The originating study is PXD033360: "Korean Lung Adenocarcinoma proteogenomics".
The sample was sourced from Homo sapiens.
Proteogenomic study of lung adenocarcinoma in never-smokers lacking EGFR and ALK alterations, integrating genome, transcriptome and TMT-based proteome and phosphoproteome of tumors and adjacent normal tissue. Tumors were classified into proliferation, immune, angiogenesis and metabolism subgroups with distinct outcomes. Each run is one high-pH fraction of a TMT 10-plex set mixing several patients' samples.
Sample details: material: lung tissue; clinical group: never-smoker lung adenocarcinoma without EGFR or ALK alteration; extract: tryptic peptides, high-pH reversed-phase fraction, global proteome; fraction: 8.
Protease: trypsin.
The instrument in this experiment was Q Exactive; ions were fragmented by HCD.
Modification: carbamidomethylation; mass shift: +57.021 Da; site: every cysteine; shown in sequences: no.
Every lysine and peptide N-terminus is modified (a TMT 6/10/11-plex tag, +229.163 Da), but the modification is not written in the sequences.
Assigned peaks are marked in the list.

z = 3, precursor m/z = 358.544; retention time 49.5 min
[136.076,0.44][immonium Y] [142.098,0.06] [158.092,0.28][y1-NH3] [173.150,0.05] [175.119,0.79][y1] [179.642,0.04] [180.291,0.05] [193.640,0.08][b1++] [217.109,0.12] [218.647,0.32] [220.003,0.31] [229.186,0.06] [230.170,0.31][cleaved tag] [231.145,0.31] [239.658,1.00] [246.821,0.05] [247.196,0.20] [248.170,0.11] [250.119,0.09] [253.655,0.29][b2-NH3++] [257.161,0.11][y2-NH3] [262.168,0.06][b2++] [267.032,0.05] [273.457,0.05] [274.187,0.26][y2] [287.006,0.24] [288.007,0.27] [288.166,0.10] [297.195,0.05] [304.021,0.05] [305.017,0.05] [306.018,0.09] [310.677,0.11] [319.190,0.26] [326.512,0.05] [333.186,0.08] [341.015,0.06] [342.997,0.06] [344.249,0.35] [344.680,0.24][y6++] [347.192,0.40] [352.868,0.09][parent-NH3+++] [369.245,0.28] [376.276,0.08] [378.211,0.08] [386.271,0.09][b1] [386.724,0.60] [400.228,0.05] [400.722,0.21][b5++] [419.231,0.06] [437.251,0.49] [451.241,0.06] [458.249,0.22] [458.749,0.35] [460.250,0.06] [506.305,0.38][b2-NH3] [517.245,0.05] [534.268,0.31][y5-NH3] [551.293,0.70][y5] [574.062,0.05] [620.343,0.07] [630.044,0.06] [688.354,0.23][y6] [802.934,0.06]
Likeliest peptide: RHGYGVR
Est. probability: 65%
Observed mass: 1072.610 Da